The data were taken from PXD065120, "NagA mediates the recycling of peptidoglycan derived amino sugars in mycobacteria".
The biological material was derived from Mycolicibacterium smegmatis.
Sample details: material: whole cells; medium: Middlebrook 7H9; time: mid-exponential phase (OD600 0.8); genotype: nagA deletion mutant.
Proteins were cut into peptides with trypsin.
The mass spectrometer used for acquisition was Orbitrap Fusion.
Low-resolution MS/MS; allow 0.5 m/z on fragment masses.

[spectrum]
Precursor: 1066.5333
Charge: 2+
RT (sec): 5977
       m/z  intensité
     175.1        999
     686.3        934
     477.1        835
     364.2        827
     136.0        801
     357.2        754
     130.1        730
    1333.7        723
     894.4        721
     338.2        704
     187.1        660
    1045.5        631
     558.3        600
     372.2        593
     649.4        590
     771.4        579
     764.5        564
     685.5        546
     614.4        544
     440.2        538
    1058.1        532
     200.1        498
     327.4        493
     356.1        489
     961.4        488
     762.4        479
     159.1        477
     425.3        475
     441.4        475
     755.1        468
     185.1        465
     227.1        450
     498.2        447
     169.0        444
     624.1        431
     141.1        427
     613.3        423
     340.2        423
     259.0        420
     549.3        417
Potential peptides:
  AFHSDQLGPFAQALATLC(cam)GK (90%)
Modifications: carbamidomethylation on C18
Molecular formula: C95H146N26O28S
Theoretical neutral mass: 2131.0521 Da
Matched intensity: 29%
Cleavages seen: 9 of 19
Annotation: 338.2: b3-H2O, 356.1: b3, 364.2: y3, 477.1: y4, 558.3: b5, 649.4: y6, 686.3: b6, 762.4: y7, 961.4: y9, 1333.7: y13